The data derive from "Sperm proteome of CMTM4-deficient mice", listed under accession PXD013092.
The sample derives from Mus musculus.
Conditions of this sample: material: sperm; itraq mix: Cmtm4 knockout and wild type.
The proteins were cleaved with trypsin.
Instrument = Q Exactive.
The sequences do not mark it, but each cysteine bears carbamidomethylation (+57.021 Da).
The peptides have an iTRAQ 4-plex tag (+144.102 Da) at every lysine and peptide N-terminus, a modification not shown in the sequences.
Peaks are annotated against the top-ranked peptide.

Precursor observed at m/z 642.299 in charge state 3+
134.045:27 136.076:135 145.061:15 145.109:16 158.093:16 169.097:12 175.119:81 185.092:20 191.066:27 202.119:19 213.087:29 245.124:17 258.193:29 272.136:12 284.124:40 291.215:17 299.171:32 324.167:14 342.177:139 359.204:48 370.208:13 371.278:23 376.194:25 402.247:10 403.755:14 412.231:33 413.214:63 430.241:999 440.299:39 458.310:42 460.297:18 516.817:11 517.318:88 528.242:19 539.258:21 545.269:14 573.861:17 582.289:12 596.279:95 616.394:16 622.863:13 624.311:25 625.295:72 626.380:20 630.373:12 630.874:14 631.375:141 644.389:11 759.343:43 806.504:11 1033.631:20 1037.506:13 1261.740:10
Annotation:
m/z 136.076: imm(Y)
m/z 145.109: tag ion
m/z 158.093: y1-NH3
m/z 175.119: y1
m/z 258.193: b1
m/z 272.136: y2-NH3
m/z 371.278: b2
m/z 376.194: y3
m/z 440.299: b3-H2O
m/z 458.310: b3
m/z 539.258: y4
m/z 596.279: y5
m/z 616.394: a4
m/z 626.380: b4-H2O
m/z 644.389: b4
m/z 759.343: y6
m/z 1037.506: b7
Matches:
1. LISWYDN(deam)EYGYSNR	95%
Calculated monoisotopic mass: 1923.8761 Da; Explained intensity: 23%; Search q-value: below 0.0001; Neutral mass: 1923.875 Da; Order not fixed by the main ion series: Y5-N7, S12-N13